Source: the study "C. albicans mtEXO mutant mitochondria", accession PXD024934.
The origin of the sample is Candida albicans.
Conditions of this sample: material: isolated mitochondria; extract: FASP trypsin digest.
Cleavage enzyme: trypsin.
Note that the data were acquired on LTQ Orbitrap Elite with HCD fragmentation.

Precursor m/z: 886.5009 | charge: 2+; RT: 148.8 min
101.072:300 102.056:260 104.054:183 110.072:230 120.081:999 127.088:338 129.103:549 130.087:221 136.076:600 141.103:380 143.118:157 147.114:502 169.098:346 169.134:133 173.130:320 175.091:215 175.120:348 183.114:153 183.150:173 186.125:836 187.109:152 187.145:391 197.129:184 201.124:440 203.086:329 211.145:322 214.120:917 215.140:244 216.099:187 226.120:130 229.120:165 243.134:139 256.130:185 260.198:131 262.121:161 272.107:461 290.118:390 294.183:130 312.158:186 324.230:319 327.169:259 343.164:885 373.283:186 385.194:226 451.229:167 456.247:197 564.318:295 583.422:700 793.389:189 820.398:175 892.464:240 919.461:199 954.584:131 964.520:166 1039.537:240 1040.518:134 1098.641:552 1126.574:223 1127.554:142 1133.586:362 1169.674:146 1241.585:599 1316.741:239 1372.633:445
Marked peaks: 147.114 -> y1 +K, 260.198 -> y2 +I, 373.283 -> y3 +L, 583.422 -> y5 +PI, 954.584 -> y8 +EEI, 1169.674 -> y10 +NT, 1316.741 -> y11 +F, 214.120 -> b2 +NV, 343.164 -> b3 +E, 456.247 -> b4 +L, 129.103 -> y1-H2O, 130.087 -> y1-NH3, 186.125 -> a2, 324.230 -> internal IPI, 102.056 -> imm E, 120.081 -> imm F
Top candidate: NVELFNTEEIPILIK
Confidence in the match: very strong
Modifications: none
Molecular formula: C82H134N18O25
Taxon: Candida albicans
Residues whose order the peaks leave open: N1-V2, N6-T7, E8-I10, P11-I12